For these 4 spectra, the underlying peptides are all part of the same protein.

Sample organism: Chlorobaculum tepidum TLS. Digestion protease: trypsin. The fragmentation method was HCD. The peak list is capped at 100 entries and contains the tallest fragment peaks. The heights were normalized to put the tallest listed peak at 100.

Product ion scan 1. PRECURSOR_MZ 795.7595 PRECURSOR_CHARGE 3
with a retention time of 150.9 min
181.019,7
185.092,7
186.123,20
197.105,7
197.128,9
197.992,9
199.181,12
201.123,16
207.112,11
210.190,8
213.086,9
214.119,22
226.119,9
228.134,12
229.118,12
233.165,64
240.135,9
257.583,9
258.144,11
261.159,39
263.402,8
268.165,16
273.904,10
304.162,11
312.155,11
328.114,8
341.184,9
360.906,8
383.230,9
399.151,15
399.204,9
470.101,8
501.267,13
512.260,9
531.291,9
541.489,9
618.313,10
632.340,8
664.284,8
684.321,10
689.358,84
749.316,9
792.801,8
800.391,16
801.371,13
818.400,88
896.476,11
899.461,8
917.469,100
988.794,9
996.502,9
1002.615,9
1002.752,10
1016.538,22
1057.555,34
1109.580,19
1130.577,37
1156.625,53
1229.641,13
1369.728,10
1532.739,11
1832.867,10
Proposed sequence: FIIDEKPDVVVNVVEGTNLER
Assignment confidence: 0.99
Not ruled out: none
Peak identities: y2+ = 304.162; y4+ = 531.291; y5+ = 632.340; y6+ = 689.358; y7+ = 818.400; y8+ = 917.469; y9+ = 1016.538; y10+ = 1130.577; y11+ = 1229.641; b2+ = 261.159; b5+ = 618.313; b9+ = 1057.555; b10+ = 1156.625; b12+ = 1369.728; y7-H2O+ = 800.391; y7-NH3+ = 801.371; y8-H2O+ = 899.461; a2+ = 233.165; internal PD-CO = 185.092; internal VN-CO = 186.123; internal ID-CO = 201.123; internal PD = 213.086; internal VN = 214.119; internal NL = 228.134; internal ID = 229.118; internal EK-H2O = 240.135; internal EK = 258.144; internal PDV = 312.155; internal KPD = 341.184

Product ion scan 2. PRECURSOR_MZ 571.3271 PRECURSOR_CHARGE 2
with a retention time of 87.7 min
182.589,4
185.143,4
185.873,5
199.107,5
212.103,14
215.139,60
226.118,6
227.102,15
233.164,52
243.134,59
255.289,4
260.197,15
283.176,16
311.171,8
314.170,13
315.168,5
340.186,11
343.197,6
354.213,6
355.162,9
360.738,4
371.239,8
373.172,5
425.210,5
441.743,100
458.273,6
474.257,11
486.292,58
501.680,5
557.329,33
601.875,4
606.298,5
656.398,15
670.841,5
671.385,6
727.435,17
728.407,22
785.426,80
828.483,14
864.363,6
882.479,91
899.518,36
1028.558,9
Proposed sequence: IEATAVAPELK
Assignment confidence: 0.99
Not ruled out: none
Peak identities: y2+ = 260.197; y4+ = 486.292; y5+ = 557.329; y6+ = 656.398; y7+ = 727.435; y8+ = 828.483; y9+ = 899.518; y10+ = 1028.558; b2+ = 243.134; b3+ = 314.170; a2+ = 215.139; internal PE-CO = 199.107; internal PE = 227.102; internal PEL = 340.186; internal ATAV = 343.197; internal EATA = 373.172
Another precursor seems to contribute: FIPGGVNSPVR, 2+, precursor 571.82. Ions: y3+ = 371.239; y4+ = 458.273; y6+ = 671.385; y7+ = 728.407; y8+ = 785.426; y9+ = 882.479

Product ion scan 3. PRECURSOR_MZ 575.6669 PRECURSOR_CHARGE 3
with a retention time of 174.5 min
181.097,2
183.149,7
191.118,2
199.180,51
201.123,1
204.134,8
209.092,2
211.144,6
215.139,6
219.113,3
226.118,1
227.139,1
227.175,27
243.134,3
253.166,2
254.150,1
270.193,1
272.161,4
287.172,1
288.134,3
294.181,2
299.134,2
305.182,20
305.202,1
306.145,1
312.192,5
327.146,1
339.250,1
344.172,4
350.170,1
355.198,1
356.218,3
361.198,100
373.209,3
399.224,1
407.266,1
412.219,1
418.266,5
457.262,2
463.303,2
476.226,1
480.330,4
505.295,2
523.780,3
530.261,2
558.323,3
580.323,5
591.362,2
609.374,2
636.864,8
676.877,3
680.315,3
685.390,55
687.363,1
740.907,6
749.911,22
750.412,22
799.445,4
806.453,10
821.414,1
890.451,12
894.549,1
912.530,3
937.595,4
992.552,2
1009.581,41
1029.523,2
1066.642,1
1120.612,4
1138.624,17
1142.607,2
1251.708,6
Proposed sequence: LLEPLIRPLGFDWR
Assignment confidence: 0.99
Not ruled out: none
Peak identities: y2+ = 361.198; y3+ = 476.226; y5+ = 680.315; y7+ = 890.451; y8++ = 523.780; y9++ = 580.323; y10++ = 636.864; y11++ = 685.390; y11+++ = 457.262; y12++ = 749.911; y13++ = 806.453; b2+ = 227.175; b3+ = 356.218; y2-NH3+ = 344.172; y8-NH3+ = 1029.523; y9-NH3+ = 1142.607; y11-NH3++ = 676.877; y12-H2O++ = 740.907; a2+ = 199.180; internal PL-CO = 183.149; internal PL = 211.144; internal LE-CO = 215.139; internal LE = 243.134; internal IR = 270.193; internal PLIR = 480.330; internal PLGFD = 530.261; y12++ M+1 = 750.412

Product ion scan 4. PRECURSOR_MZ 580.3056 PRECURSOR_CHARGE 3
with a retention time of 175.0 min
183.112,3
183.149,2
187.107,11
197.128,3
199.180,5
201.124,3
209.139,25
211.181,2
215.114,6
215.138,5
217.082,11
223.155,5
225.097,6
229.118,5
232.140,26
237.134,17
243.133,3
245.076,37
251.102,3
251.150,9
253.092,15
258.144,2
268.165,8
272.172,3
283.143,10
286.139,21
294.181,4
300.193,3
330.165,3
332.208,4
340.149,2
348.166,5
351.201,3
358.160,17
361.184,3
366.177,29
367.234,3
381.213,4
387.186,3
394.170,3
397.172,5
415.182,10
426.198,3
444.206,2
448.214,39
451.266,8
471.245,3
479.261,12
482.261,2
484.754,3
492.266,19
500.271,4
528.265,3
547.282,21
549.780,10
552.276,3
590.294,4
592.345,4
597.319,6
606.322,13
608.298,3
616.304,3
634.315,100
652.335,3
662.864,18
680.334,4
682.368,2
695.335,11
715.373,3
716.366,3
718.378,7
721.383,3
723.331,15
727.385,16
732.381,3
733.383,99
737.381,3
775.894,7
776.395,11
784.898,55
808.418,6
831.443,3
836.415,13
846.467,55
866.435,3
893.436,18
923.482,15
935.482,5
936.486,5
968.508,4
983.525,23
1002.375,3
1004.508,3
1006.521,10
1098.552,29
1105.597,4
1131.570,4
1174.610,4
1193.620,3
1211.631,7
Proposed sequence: GLDELLDHIVSVSEGR
Assignment confidence: 0.99
Not ruled out: none
Peak identities: y2+ = 232.140; y3+ = 361.184; y4+ = 448.214; y5+ = 547.282; y6+ = 634.315; y7+ = 733.383; y8+ = 846.467; y9+ = 983.525; y9++ = 492.266; y10+ = 1098.552; y10++ = 549.780; y11+ = 1211.631; y11++ = 606.322; y12++ = 662.864; y13++ = 727.385; y14++ = 784.898; b3+ = 286.139; b4+ = 415.182; b5+ = 528.265; b8+ = 893.436; b9+ = 1006.521; b10+ = 1105.597; y2-NH3+ = 215.114; y6-H2O+ = 616.304; y7-H2O+ = 715.373; y11-H2O+ = 1193.620; y11-H2O++ = 597.319; y13-H2O++ = 718.378; y14-H2O++ = 775.894; b4-H2O+ = 397.172; b11-H2O+ = 1174.610; a3+ = 258.144; a4+ = 387.186; a5+ = 500.271; internal VS = 187.107; internal LD-CO = 201.124; internal EL-CO = 215.138; internal SE = 217.082; internal HI-CO = 223.155; internal DH-CO = 225.097; internal LD = 229.118; internal EL = 243.133; internal DE = 245.076; internal HI = 251.150; internal DH = 253.092; internal IVS = 300.193; internal LDE-H2O = 340.149; internal LDE = 358.160; internal LDH = 366.177; internal LDEL = 471.245; internal LLDH = 479.261; y14-H2O++ M+1 = 776.395
Another precursor seems to contribute: FYSVIYHVLEDVEK, 3+, precursor 580.97. Ions: y6+ = 732.381; y7+ = 831.443; y8+ = 968.508; y9+ = 1131.570

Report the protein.
Ferrous iron transport protein B (feoB-2, Q8KGB2).

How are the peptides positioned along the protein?
FIIDEKPDVVVNVVEGTNLER (79-99), GLDELLDHIVSVSEGR (154-169), IEATAVAPELK (557-567), LLEPLIRPLGFDWR (594-607).

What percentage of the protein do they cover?
9%, that is 62 of 712 residues.